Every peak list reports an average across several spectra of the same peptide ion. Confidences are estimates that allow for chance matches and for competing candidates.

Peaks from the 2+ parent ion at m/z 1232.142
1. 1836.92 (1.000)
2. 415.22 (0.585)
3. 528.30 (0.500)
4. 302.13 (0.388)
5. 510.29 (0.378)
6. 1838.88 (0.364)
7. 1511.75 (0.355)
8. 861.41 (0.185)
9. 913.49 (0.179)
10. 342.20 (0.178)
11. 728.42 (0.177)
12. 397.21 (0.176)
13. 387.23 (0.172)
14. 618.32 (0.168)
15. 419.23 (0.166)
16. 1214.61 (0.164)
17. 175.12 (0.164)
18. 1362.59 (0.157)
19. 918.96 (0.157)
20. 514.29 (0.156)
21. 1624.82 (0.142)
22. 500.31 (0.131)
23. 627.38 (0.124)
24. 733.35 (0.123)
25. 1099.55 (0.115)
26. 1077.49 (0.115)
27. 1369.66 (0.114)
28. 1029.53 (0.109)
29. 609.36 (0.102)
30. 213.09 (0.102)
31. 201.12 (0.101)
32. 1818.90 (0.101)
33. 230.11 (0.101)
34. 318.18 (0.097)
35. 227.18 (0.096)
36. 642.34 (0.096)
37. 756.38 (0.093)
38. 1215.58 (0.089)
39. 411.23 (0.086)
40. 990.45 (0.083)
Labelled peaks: TV internal (201.12); PD internal (213.09); IL internal (227.18); b3 (302.13); DIL internal (342.20); a4 (387.23); b4-H2O (397.21); b4 (415.22); a5 (500.31); b5-H2O (510.29); b5 (528.30); b6-H2O (609.36); b6 (627.38); y5 (642.34); y14^2 (756.38); y8 (913.49); y17^2 (918.96); y10 (1099.55); y14 (1511.75); y15 (1624.82); y17-H2O (1818.90); y17 (1836.92)
Top hit: SVDILVPDLPESVADATVATWHK (90%)
Intensity explained: 67%
Cleavages seen: 9 of 22
From protein: Dihydrolipoyllysine-residue succinyltransferase component of 2-oxoglutarate dehydrogenase complex (sucB, P0AFG6)
Protein positions: 3-25
Residues whose order the peaks leave open: S1-D3, P7-D8, P10-V13, A14-D15, A16-V18, A19-K23

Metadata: Organism(s): Escherichia coli. Frag. method: HCD.